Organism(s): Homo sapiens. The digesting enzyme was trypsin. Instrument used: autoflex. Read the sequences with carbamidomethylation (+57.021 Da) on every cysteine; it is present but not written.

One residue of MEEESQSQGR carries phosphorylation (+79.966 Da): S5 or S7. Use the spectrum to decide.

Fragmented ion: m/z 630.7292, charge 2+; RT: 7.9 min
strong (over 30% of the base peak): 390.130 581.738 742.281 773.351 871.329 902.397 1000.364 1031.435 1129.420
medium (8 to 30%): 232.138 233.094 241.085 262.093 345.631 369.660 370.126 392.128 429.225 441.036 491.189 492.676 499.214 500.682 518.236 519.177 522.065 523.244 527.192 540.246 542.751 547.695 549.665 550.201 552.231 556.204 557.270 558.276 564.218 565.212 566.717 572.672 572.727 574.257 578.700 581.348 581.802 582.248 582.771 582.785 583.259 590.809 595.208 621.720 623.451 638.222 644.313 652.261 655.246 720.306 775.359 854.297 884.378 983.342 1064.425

Modification at S7 explains y4 at 527.192 and y5 at 655.246; modification at S5 does not. The modification is located at S7, i.e. MEEESQS[Phospho]QGR.

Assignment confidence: very strong, 99%
Fragment ions:
y2 232.138
a2 233.094
b3 390.130
y4-H3PO4 429.225
y8^2 500.682
b4 519.177
y4 527.192
y9-H2O^2 556.204
y5-H3PO4 557.270
y9^2 565.212
prec-H3PO4^2 581.738
prec-H2O^2 621.720
y5-NH3 638.222
y6-H3PO4 644.313
y5 655.246
y6 742.281
y7-H3PO4 773.351
y7-NH3 854.297
y7 871.329
y8-H3PO4 902.397
y8-NH3 983.342
y8 1000.364
y9-H3PO4 1031.435
y9 1129.420